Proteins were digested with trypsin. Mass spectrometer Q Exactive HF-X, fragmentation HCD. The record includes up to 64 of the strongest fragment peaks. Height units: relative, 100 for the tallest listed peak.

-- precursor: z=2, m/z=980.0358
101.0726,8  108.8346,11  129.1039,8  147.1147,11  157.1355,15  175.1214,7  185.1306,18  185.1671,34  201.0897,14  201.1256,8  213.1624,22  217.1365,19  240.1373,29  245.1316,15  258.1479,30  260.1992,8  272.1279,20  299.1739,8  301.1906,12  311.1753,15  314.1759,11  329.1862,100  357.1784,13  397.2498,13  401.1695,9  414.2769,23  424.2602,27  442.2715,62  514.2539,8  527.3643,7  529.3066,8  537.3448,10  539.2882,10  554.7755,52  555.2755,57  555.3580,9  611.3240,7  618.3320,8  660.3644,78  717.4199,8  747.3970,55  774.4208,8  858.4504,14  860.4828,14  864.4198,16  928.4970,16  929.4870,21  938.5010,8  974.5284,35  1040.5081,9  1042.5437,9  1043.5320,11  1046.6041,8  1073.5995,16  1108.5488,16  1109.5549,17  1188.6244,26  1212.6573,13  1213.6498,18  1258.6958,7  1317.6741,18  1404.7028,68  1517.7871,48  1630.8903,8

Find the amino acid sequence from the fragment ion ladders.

A precursor at m/z 980.0358 with charge 2+ means a neutral mass of 1958.057 Da.

From the C-terminus, the y series, with water plus one proton (19.018) as its origin:
y1 147.1147: +128.0969 = K
y2 260.1992: +113.0845 = L/I
y(n) 660.3644: +400.1652 = residues left unassigned
y(n) 747.3970: +87.0326 = S
y(n) 860.4828: +113.0858 = L/I
y(n) 974.5284: +114.0456 = N
y(n) 1073.5995: +99.0711 = V
y(n) 1188.6244: +115.0249 = D
y(n) 1317.6741: +129.0497 = E
y(n) 1404.7028: +87.0287 = S
y(n) 1517.7871: +113.0843 = L/I
Remainder from the last y ion to MH+: 441.28 = residues left unassigned

Here is the b series, read from the N-terminus and starting from a proton (1.007):
b(n) 258.1479: +257.1406 = a gap consistent with E + K, or R + T
b(n) 329.1862: +71.0383 = A
b(n) 442.2715: +113.0853 = L/I
b(n) 555.3580: +113.0865 = L/I
b(n) 1212.6573: +657.2993 = residues left unassigned

What the steps support is <gap 257.1406>ALLSEDVNLS<gap 400.1652>LK; they leave the rest open. L stands for leucine or isoleucine, which have the same mass.

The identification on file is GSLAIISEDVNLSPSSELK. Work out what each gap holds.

257.1406 = GSL (calculated 257.138)
400.1652 = PSSE (calculated 400.159)
Total: 1958.021 Da calculated, 1958.057 Da from the precursor.

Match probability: 0.90
Annotation: b4 = 329.1862 | y6 = 660.3644 | y13 = 1404.7028 | b5 = 442.2715 | y7 = 747.3970 | y14 = 1517.7871 | y9 = 974.5284 | b3 = 258.1479 | b3-H2O = 240.1373 | b5-H2O = 424.2602 | y11 = 1188.6244 | a5 = 414.2769 | SPS internal = 272.1279 | LA internal = 185.1306 | y12 = 1317.6741 | y10 = 1073.5995 | LA-CO internal = 157.1355 | b4-H2O = 311.1753 | y8 = 860.4828 | b12 = 1212.6573 | a4 = 301.1906 | y1 = 147.1147 | b6-H2O = 537.3448 | PSSE internal = 401.1695 | b6 = 555.3580 | y1-H2O = 129.1039 | SL internal = 201.1256 | y2 = 260.1992 | PSSEL internal = 514.2539 | a6 = 527.3643